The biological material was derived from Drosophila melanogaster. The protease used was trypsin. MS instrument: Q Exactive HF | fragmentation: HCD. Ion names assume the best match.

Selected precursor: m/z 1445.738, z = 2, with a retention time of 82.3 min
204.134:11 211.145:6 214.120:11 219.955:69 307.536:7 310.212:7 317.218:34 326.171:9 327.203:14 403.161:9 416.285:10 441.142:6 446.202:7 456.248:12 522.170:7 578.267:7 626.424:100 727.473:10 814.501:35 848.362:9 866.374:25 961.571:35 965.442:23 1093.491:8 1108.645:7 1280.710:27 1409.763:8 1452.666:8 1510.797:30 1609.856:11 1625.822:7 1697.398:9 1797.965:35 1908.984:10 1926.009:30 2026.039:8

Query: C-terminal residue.
Lysine (K)

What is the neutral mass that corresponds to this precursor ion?
Using (m/z − 1.00728) × 2, the mass is 2889.461 Da.

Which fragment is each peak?
y2+ +GK = 204.13, y3+ +L = 317.22, y4+ +V = 416.29, y6+ +PL = 626.42, y7+ +T = 727.47, y8+ +S = 814.50, y9+ +F = 961.57, y10+ +F = 1108.65, y12+ +AT = 1280.71, y13+ +E = 1409.76, y14+ +T = 1510.80, y15+ +V = 1609.86, y17+ +ST = 1797.97, y18+ +Q = 1926.01, b2+ +NV = 214.12, b3+ +I = 327.20, b4+ +E = 456.25, b7+ +C(cam)SY = 866.37, b8+ +V = 965.44, b9+ +Q = 1093.49, y18-NH3+ = 1908.98, b7-H2O+ = 848.36, int(PL) = 211.15, int(PLV) = 310.21, int(IEC(cam)) = 403.16

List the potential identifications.
NVIEC(cam)SYVQSTVTEATFFSTPLVLGK - 99%

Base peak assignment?
What appears at m/z 626.424 is y6+, namely the last 6 residues (PLVLGK), charge 1+.

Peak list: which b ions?
b2, b3, b4, b7, b8 and b9.

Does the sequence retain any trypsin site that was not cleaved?
None were missed.